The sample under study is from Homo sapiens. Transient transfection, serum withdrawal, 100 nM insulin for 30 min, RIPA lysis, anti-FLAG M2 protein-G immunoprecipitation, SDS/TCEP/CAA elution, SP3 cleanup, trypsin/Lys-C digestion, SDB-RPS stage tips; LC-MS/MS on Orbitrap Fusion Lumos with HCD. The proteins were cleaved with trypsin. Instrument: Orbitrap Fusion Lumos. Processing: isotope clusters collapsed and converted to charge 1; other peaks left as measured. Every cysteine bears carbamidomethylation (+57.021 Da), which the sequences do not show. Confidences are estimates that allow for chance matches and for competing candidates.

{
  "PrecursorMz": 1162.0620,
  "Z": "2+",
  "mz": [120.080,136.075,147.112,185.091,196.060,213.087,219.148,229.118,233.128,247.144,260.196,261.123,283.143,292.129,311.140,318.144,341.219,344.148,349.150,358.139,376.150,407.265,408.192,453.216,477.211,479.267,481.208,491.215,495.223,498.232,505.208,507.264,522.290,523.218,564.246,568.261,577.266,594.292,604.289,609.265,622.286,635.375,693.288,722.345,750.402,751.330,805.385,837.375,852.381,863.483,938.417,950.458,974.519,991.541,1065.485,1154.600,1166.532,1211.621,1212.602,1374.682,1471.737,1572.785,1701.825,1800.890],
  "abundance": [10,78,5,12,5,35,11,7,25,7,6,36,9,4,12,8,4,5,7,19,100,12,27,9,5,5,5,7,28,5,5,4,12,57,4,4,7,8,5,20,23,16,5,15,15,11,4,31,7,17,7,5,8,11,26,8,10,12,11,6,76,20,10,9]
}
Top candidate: DPYFVETPYGYQLDLDFLK [very high, 99%]
Calculated mass: 2322.1096 Da
Error: -0.1 ppm
Backbone bonds with an ion: 17 of 18
Taxon: Homo sapiens
Measured neutral mass: 2322.109 Da
Explained peaks: {"147.112": "y1", "260.196": "y2", "407.265": "y3", "522.290": "y4", "635.375": "y5", "750.402": "y6", "863.483": "y7", "991.541": "y8", "1154.600": "y9", "1211.621": "y10", "1374.682": "y11", "1471.737": "y12", "1572.785": "y13", "1701.825": "y14", "1800.890": "y15", "213.087": "b2", "376.150": "b3", "523.218": "b4", "622.286": "b5", "751.330": "b6", "852.381": "b7", "974.519": "y8-NH3", "358.139": "b3-H2O", "505.208": "b4-H2O", "185.091": "a2", "495.223": "a4", "594.292": "a5", "219.148": "internal FV-CO", "229.118": "internal VE", "233.128": "internal PY-CO", "247.144": "internal FV", "261.123": "internal PY", "283.143": "internal YF-CO", "292.129": "internal YQ", "311.140": "internal YF", "318.144": "internal PYG", "349.150": "internal GYQ", "408.192": "internal PYF", "481.208": "internal PYGY", "491.215": "internal ETPY", "609.265": "internal PYGYQ", "722.345": "internal PYGYQL", "120.080": "imm(F)", "136.075": "imm(Y)"}